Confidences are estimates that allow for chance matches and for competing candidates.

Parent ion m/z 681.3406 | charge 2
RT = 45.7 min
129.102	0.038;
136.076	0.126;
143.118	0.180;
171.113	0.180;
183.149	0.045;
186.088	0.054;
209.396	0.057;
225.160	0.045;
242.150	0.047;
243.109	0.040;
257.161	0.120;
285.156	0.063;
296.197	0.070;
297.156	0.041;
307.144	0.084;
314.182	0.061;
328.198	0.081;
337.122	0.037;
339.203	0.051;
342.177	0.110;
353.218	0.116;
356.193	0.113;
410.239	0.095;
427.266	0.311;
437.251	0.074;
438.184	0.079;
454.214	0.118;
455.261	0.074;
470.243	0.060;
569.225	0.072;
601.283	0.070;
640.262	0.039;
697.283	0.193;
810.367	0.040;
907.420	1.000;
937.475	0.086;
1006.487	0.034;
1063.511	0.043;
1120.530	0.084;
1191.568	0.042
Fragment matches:
307.144 y2
438.184 y3
569.225 y4
640.262 y5
697.283 y6
810.367 y7
907.420 y8
454.214 y8^2
1006.487 y9
1063.511 y10
1120.530 y11
1191.568 y12
171.113 b2
242.150 b3
356.193 b5
455.261 b6
129.102 y1-H2O
437.251 b6-H2O
143.118 a2
328.198 a5
427.266 a6
186.088 internal AGG
285.156 internal AGGV
339.203 internal PIGA
470.243 internal PIGAM
601.283 internal PIGAMM
Sequences that fit:
1. GLAGGVPIGAMMC(+57.02)K	very strong, 99%
PTMs: carbamidomethylation on C13; Calculated mass: 1360.6665 Da; Error: +0.1 ppm; Bonds covered: 11 of 13; Protein: Acetylornithine aminotransferase (argD, P73133); Position in protein: 281-294; Measured neutral mass: 1360.667 Da

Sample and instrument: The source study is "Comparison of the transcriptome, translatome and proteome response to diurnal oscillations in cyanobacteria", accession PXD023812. The biological material was derived from Synechocystis sp. PCC 6803 substr. GT-I. Experimental condition: strain: PCC 6803 substrain GT-I; material: cells; medium: BG-11; setting: turbidostat photobioreactor, artificial day-night light regime, 7% CO2. Protease for the digest: trypsin. The peptide ions were fragmented by HCD; the mass spectrometer was Q Exactive HF.